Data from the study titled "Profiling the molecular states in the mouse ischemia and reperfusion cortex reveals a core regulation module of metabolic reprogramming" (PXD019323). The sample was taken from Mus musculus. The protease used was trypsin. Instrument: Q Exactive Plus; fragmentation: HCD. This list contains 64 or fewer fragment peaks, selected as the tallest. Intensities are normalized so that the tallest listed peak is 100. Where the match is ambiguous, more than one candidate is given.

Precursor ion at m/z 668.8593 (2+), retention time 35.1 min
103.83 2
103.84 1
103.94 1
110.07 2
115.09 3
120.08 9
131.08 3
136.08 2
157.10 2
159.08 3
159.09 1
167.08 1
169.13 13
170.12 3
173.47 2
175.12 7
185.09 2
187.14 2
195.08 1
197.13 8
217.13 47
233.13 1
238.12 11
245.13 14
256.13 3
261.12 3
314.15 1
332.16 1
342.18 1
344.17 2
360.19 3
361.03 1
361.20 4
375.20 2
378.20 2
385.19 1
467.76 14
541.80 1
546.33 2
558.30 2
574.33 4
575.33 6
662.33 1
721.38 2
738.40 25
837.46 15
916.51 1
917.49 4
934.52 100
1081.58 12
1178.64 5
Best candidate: ASPFPVYK[hydroxyisobutyryl]WR 90%
Mods: hydroxyisobutyrylation on K8 | Calculated mass: 1335.6976 Da | Matched intensity: 91% | Cleavages seen: 8 of 9 | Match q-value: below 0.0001 | Taxon: Mus musculus | Observed mass: 1335.704 Da
Identified fragments: imm. F 120.08, a2 131.08, imm. Y 136.08, internal-SP-CO 157.10, b2 159.08, imm. W 159.09, internal-SP-H2O 167.08, internal-PV-CO 169.13, y1 175.12, internal-SP 185.09, internal-PV 197.13, internal-PF-CO 217.13, b3-H2O 238.12, internal-PF 245.13, b3 256.13, internal-SPF-H2O 314.15, internal-SPF 332.16, internal-PFP 342.18, y2-NH3 344.17, internal-PVY 360.19, y2 361.20, internal-YK[hydroxyisobutyryl] 378.20, b4-H2O 385.19, y6^2 467.76, y3-NH3 558.30, internal-PVYK[hydroxyisobutyryl] 574.33, y3 575.33, y4 738.40, y5 837.46, y6-NH3 917.49, y6 934.52, y7 1081.58, y8 1178.64